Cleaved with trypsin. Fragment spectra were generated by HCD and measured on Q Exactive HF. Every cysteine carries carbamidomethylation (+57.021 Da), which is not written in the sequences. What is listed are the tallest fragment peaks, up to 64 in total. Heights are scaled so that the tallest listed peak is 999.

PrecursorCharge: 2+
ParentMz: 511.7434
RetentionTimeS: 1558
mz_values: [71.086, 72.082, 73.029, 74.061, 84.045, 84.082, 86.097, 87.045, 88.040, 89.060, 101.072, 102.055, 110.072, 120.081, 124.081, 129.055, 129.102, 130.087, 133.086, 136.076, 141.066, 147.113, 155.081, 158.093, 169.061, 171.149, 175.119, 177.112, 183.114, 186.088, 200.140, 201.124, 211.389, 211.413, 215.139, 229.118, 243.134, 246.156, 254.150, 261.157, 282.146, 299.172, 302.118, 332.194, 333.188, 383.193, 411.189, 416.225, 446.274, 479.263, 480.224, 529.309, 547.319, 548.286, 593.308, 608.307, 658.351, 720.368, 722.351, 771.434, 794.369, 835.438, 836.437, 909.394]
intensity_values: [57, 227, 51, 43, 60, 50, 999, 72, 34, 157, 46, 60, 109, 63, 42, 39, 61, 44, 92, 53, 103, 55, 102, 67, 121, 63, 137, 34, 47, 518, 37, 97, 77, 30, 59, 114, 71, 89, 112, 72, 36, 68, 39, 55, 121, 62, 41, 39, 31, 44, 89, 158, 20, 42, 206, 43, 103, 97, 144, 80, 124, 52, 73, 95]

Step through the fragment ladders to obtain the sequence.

With a charge of 2+, the precursor at m/z 511.7434 amounts to 1021.472 Da as a neutral molecule.

y series read C-terminus first; origin at water plus a proton (19.018):
y1 147.113: +128.095 = K
y? 261.157: +114.044 = tentatively N, or G + G
y? 332.194: +71.037 = A
y? 479.263: +147.069 = F
y? 608.307: +129.044 = E
y? 794.369: +186.062 = maybe W, or A + D, or E + G; order not shown
y? 909.394: +115.025 = D
Intact peptide (MH+) less the final y ion: 113.09 = L/I

Combined: LD{186.062}EFA{114.044}K. These steps give only the mass of each gap. L = Leu or Ile.

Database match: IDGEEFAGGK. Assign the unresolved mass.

- GE: calculated 186.064, observed 186.062
- GG: calculated 114.043, observed 114.044
Total: 1021.472 Da calculated, 1021.472 Da from the precursor.

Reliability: firm
Fragment assignments: 84.045 is E-H2O immonium, 84.082 is K-NH3 immonium, 86.097 is L/I immonium, 88.040 is D immonium, 102.055 is E immonium, 120.081 is F immonium, 129.102 is y1-H2O, 130.087 is y1-NH3, 147.113 is y1, 201.124 is a2, 229.118 is b2, 261.157 is y3, 332.194 is y4, 479.263 is y5, 608.307 is y6, 794.369 is y8, 909.394 is y9
Probably mixed in: ANLELM[Oxidation]ASR/2 at m/z 510.76, with 175.119 is y1, 186.088 is b2, 299.172 is b3, 333.188 is y3, 480.224 is y4, 593.308 is y5, 722.351 is y6, 835.438 is y7